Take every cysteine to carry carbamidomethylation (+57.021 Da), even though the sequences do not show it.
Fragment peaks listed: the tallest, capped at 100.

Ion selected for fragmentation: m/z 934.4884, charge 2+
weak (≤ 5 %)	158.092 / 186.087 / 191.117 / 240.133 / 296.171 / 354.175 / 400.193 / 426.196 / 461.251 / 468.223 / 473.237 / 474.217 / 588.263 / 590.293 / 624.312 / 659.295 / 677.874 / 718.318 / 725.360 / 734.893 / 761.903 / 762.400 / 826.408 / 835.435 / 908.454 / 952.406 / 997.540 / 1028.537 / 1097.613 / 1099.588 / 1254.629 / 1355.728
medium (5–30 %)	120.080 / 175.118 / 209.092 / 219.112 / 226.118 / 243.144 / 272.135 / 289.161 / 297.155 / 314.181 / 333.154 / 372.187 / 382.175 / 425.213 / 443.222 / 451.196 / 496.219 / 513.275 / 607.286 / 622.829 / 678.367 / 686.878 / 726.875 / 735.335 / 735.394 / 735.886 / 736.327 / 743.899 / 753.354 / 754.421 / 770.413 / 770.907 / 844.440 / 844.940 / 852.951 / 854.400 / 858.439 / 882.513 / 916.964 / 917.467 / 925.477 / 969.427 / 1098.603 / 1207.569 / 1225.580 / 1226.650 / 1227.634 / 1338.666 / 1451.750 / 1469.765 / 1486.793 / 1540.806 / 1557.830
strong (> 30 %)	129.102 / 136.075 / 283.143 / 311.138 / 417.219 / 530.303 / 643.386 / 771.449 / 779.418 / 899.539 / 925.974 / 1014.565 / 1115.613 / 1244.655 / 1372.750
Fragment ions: 175.12 -> y1 +R; 289.16 -> y2 +N; 417.22 -> y3 +Q; 530.30 -> y4 +L; 643.39 -> y5 +I; 771.45 -> y6 +Q; 899.54 -> y7 +K; 1014.57 -> y8 +D; 1115.61 -> y9 +T; 1244.66 -> y10 +E; 622.83 -> y10(2+); 1372.75 -> y11 +K; 686.88 -> y11(2+); 1486.79 -> y12 +N; 743.90 -> y12(2+); 1557.83 -> y13 +A; 779.42 -> y13(2+); 852.95 -> y14(2+) +F; 311.14 -> b2 +YF; 382.18 -> b3 +A; 496.22 -> b4 +N; 624.31 -> b5 +K; 753.35 -> b6 +E; 854.40 -> b7 +T; 969.43 -> b8 +D; 1225.58 -> b10 +KQ; 1338.67 -> b11 +I; 1451.75 -> b12 +L; 158.09 -> y1-NH3; 272.14 -> y2-NH3; 400.19 -> y3-NH3; 513.28 -> y4-NH3; 754.42 -> y6-NH3; 882.51 -> y7-NH3; 997.54 -> y8-NH3; 1097.61 -> y9-H2O; 1226.65 -> y10-H2O; 1227.63 -> y10-NH3; 1355.73 -> y11-NH3; 677.87 -> y11-H2O(2+); 678.37 -> y11-NH3(2+); 1469.77 -> y12-NH3; 734.89 -> y12-H2O(2+); 1540.81 -> y13-NH3; 770.41 -> y13-H2O(2+); 770.91 -> y13-NH3(2+); 844.44 -> y14-NH3(2+); 607.29 -> b5-NH3; 736.33 -> b6-NH3; 952.41 -> b8-NH3; 1207.57 -> b10-H2O; 283.14 -> a2; 468.22 -> a4; 725.36 -> a6; 826.41 -> a7; 925.48 -> precursor-H2O(2+); 925.97 -> precursor-NH3(2+); 186.09 -> AN internal; 191.12 -> FA-CO internal; 219.11 -> FA internal; 243.14 -> NK internal; 314.18 -> ANK internal; 333.15 -> FAN internal; 354.18 -> NKE-H2O internal; 372.19 -> NKE internal; 443.22 -> ANKE internal; 461.25 -> FANK internal; 473.24 -> NKET internal; 474.22 -> KETD internal; 120.08 -> imm F; 136.08 -> imm Y; 844.94 -> y14-NH3(2+) 13C
Peptide: YFANKETDKQILQNR
Reliability: 0.99
Modified residues: none
Organism: Homo sapiens
Precursor neutral mass: 1866.962 Da

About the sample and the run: The sample originates from Homo sapiens. The sample: clinical group: histologically normal; time: fetal; material: testis; extract: basic reversed-phase peptide fractionation; method: basic reversed-phase fractionation, LTQ Orbitrap Elite; fraction: 14. Proteolysis: trypsin. Peptide fragmentation: HCD.